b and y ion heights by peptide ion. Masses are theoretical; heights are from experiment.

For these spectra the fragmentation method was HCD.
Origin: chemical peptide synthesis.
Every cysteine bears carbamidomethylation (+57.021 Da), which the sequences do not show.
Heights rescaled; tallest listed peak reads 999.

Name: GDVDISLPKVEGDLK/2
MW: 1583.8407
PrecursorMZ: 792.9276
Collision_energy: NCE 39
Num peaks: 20
147.113 350 y1
173.056 230 b2
260.197 549 y2
272.124 360 b3
375.224 30 y3
387.151 569 b4
432.245 280 y4
443.256 70 y8++
500.235 70 b5
561.288 370 y5
587.267 70 b6
660.356 350 y6
788.451 110 y7
885.504 999 y8
998.588 130 y9
1085.620 250 y10
1153.610 10 b11
1198.704 60 y11
1313.731 50 y12
1325.658 10 b13

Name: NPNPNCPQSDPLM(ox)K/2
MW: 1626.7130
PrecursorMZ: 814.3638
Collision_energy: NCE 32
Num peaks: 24
147.113 90 y1
212.103 869 b2
294.148 300 y2
326.146 290 b3
407.232 50 y3
423.199 40 b4
466.231 40 y8++
504.285 999 y4
537.242 70 b5
546.247 50 y9++
619.312 80 y5
651.794 350 y11++
697.272 90 b6
706.344 110 y6
708.816 40 y12++
757.342 100 y13++
834.403 10 y7
922.384 10 b8
931.455 579 y8
1091.486 140 y9
1124.443 120 b10
1205.529 80 y10
1302.582 420 y11
1416.625 40 y12

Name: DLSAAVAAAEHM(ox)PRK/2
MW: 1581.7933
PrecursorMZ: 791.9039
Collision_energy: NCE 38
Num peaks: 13
147.113 300 y1
229.118 999 b2
316.150 533 b3
387.187 400 b4
400.267 500 y3
458.225 666 b5
547.302 216 y4
557.293 133 b6
628.330 166 b7
684.361 266 y5
884.441 333 y7
955.478 316 y8
1026.515 450 y9

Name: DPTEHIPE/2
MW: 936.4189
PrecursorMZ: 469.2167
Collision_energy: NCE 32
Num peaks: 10
148.060 20 y1
213.087 60 b2
245.113 999 y2
314.135 20 b3
358.197 20 y3
411.703 40 y7++
443.177 20 b4
580.236 220 b5
693.320 90 b6
725.346 20 y6

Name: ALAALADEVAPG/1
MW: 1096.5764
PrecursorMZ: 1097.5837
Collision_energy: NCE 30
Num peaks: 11
173.092 80 y2
185.128 130 b2
244.129 40 y3
256.166 559 b3
327.203 999 b4
440.287 559 b5
511.324 360 b6
626.351 330 b7
755.393 539 b8
854.462 250 b9
925.499 40 b10

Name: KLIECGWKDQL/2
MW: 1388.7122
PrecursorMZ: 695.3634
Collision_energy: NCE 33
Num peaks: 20
132.102 250 y1
242.186 749 b2
260.160 187 y2
355.270 687 b3
375.187 125 y3
484.313 187 b4
503.282 812 y4
565.787 500 b9++
629.816 437 b10++
644.344 125 b5
689.362 250 y5
701.365 187 b6
746.383 250 y6
887.444 562 b7
906.414 500 y7
1015.539 187 b8
1035.456 437 y8
1130.566 437 b9
1148.541 999 y9
1261.625 437 y10

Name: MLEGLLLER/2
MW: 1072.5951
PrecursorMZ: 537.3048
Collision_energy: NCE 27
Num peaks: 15
175.119 30 y1
245.132 330 b2
304.162 50 y2
374.174 70 b3
415.243 10 y7++
417.246 120 y3
431.196 40 b4
471.785 40 y8++
530.330 200 y4
544.280 30 b5
643.414 60 y5
657.364 10 b6
700.435 450 y6
829.478 999 y7
942.562 180 y8

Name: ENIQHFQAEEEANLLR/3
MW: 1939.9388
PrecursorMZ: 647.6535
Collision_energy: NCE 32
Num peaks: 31
175.119 460 y1
244.093 280 b2
288.203 290 y2
293.687 20 y5++
357.177 50 b3
401.287 240 y3
449.214 40 b7++
484.733 30 b8++
485.235 50 b4
515.330 639 y4
549.254 20 b9++
586.367 999 y5
613.775 20 b10++
622.294 90 b5
715.410 859 y6
728.863 160 y12++
769.363 170 b6
792.892 20 y13++
844.452 939 y7
849.434 40 y14++
897.421 120 b7
906.455 50 y15++
968.458 110 b8
973.495 390 y8
1044.532 370 y9
1097.501 70 b9
1172.591 110 y10
1226.544 30 b10
1319.659 110 y11
1355.586 10 b11
1456.718 20 y12